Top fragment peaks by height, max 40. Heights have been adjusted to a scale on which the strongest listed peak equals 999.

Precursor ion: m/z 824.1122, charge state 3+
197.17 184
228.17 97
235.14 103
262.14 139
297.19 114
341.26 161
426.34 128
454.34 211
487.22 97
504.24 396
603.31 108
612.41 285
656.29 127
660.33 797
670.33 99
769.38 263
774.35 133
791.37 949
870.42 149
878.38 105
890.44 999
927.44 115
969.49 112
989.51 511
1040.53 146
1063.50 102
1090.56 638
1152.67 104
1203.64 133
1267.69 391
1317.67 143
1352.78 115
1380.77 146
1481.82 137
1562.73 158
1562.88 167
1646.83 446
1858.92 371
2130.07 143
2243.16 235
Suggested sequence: KVLISAPAKDEDITVVMGVNQDK
Confidence in the match: high
Chemical formula: C107H184N28O36S; Monoisotopic mass: 2469.3149 Da; Bond coverage: 15 of 22
Fragment annotation: b2 (228.17) | y2 (262.14) | internal-PAK (297.19) | b3 (341.26) | a4 (426.34) | b4 (454.34) | y4-NH3 (487.22) | y4 (504.24) | y5 (603.31) | b6 (612.41) | internal-PAKDED (656.29) | y6 (660.33) | y7-NH3 (774.35) | y7 (791.37) | y8 (890.44) | y9 (989.51) | y10 (1090.56) | b11 (1152.67) | y11 (1203.64) | b12 (1267.69) | a13 (1352.78) | b13 (1380.77) | b14 (1481.82) | y14 (1562.73) | b15-H2O (1562.88) | y17 (1858.92) | y20 (2130.07) | y21 (2243.16)

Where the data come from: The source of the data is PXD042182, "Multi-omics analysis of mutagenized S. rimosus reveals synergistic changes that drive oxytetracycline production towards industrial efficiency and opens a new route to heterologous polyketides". The sample material stems from Streptomyces rimosus subsp. rimosus. Sample conditions: material: cells. The proteins were cleaved with trypsin. MS instrument: Q Exactive HF. The software merged each recognised isotope cluster into one peak at charge 1.